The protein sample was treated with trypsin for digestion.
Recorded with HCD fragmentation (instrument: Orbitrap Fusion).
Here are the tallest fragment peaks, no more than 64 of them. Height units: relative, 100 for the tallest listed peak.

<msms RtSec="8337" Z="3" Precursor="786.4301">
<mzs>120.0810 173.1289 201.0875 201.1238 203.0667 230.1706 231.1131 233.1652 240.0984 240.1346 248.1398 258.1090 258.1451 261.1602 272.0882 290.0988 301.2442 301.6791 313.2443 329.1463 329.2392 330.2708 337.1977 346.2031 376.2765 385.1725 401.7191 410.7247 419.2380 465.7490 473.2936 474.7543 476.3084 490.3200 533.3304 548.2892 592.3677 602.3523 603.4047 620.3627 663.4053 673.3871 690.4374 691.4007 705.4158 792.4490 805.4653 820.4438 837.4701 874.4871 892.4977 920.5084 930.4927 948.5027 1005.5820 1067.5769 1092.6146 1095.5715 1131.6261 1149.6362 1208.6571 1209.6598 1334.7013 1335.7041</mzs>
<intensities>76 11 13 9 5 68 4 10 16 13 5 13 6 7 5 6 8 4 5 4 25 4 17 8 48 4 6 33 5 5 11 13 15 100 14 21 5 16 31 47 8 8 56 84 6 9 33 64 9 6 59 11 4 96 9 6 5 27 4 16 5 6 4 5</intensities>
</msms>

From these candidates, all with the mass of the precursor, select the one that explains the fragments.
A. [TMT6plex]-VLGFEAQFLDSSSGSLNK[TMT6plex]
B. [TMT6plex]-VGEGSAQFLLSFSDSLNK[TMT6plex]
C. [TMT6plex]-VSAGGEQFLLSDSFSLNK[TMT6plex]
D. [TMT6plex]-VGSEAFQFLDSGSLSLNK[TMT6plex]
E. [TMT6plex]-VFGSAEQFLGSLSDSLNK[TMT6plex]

Select E ([TMT6plex]-VFGSAEQFLGSLSDSLNK[TMT6plex]).

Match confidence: confident
Identified fragments: 120.0810 = Imm-F; 173.1289 = internal SL-CO; 201.0875 = internal AE; 201.1238 = internal SL; 203.0667 = internal SD; 230.1706 = intact tag; 233.1652 = internal FL-CO; 240.0984 = internal EQ-H2O; 240.1346 = internal LGS-H2O; 258.1090 = internal EQ; 258.1451 = internal LGS; 261.1602 = internal FL; 272.0882 = internal SDS-H2O; 290.0988 = internal SDS; 301.2442 = a1; 329.1463 = internal AEQ; 329.2392 = b1; 376.2765 = y1; 473.2936 = y2-NH3; 476.3084 = b2; 490.3200 = y2; 533.3304 = b3; 592.3677 = a4; 602.3523 = b4-H2O; 603.4047 = y3; 620.3627 = b4; 663.4053 = a5; 673.3871 = b5-H2O; 690.4374 = y4; 691.4007 = b5; 792.4490 = a6; 805.4653 = y5; 820.4438 = b6; 874.4871 = y6-H2O; 892.4977 = y6; 920.5084 = a7; 930.4927 = b7-H2O; 948.5027 = b7; 1005.5820 = y7; 1067.5769 = a8; 1092.6146 = y8; 1095.5715 = b8; 1131.6261 = y9-H2O; 1149.6362 = y9; 1208.6571 = b9; 1209.6598 = b9+i; 1334.7013 = b11-H2O; 1335.7041 = b11-H2O+i